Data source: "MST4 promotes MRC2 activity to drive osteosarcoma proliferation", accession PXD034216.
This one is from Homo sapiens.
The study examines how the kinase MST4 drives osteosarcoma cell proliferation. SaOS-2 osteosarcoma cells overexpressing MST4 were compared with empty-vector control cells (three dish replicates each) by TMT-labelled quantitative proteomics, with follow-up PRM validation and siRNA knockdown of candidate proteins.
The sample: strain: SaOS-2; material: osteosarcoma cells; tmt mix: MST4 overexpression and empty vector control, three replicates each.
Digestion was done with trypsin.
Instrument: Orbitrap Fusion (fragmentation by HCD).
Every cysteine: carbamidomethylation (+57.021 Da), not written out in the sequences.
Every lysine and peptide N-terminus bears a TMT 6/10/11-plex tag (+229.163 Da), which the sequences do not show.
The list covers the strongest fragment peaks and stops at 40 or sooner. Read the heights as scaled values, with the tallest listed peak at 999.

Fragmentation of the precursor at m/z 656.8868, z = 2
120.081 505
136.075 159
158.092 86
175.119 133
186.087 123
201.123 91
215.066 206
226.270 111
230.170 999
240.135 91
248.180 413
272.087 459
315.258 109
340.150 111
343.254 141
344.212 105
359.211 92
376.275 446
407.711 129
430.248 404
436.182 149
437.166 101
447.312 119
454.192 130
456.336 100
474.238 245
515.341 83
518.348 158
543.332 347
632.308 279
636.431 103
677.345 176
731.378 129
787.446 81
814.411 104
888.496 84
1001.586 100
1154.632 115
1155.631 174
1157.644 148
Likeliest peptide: NAFDLFK
ID confidence: 90%
Formula: C57[13C]8H99N11[15N]2O15
Precursor error: -0.2 ppm
Intensity explained: 30%
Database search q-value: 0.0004
Source protein: M-phase phosphoprotein 8 (MPHOSPH8, Q99549)
Residues: 446-452
Organism: Homo sapiens
Matched peaks:
imm. F: 120.081
cleaved tag: 230.170
b1: 344.212
y1: 376.275
y3: 636.431
b4: 677.345